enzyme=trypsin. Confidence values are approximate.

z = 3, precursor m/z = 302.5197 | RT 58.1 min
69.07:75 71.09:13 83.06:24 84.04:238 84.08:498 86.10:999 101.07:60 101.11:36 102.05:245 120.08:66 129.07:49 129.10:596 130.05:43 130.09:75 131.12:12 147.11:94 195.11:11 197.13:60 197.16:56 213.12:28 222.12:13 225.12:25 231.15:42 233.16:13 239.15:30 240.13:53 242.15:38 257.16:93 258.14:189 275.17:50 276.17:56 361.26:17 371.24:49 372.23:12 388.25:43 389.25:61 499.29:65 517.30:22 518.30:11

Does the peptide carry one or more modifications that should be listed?
No, there is none to report.

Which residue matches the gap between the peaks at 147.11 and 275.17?
The interval measures 128.06 and matches glutamine (Q), residue mass 128.06.

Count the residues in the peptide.
Number of residues: 7.

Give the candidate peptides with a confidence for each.
1) KFLEIQK 99%

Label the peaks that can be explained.
  84.04 immonium E-H2O
  84.08 immonium K-NH3
  86.10 immonium L/I
  101.07 immonium Q
  101.11 a1
  102.05 immonium E
  120.08 immonium F
  129.10 y1-H2O
  130.09 y1-NH3
  147.11 y1
  242.15 int(IQ)
  257.16 y2-H2O
  258.14 y2-NH3
  275.17 y2
  276.17 b2
  361.26 a3
  371.24 b3-H2O
  372.23 b3-NH3
  388.25 y3
  389.25 b3
  499.29 y4-H2O
  517.30 y4
  518.30 b4

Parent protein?
Isoleucine--tRNA ligase (ileS, P56456, Helicobacter pylori), residues 133 to 139.